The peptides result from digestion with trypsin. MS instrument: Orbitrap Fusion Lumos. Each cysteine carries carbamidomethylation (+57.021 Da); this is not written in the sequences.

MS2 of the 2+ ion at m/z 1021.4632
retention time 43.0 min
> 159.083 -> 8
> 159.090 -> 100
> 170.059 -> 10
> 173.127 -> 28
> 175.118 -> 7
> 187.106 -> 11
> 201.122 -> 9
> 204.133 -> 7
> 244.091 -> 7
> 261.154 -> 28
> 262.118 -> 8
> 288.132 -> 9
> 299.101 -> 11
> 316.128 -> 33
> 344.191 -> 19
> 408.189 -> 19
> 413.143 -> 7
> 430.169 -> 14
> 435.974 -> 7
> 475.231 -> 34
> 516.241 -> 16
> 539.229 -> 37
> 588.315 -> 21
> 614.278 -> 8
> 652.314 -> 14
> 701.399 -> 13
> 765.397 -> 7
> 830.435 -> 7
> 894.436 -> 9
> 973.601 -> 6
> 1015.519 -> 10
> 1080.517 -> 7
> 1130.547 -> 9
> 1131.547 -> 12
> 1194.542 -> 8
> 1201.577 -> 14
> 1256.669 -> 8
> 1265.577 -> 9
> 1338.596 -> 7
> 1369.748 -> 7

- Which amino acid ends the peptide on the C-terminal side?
  Lysine (K)

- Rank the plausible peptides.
  1. SIWENFADGQELIMM[Oxidation]GGK 0.95

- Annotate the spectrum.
  imm(W) 159.090, y5 539.229, y5-CH4SO 475.231, int(WE) 316.128, y3 261.154, a2 173.127, y6-CH4SO 588.315, y4-CH4SO 344.191, y4 408.189, b4 516.241, y12-CH4SO 1201.577, int(WEN) 430.169, y6 652.314, y7-CH4SO 701.399, y11-CH4SO iso1 1131.547, y2-NH3 187.106, y10-CH4SO 1015.519, y11-CH4SO 1130.547, int(WE-CO) 288.132, y8 894.436, b2 201.122, y12 1265.577, int(NF) 262.118, y11 1194.542, y2 204.133, y8-CH4SO 830.435, int(EN) 244.091, y7 765.397

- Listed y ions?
  y2, y3, y4, y5, y6, y7, y8, y11 and y12.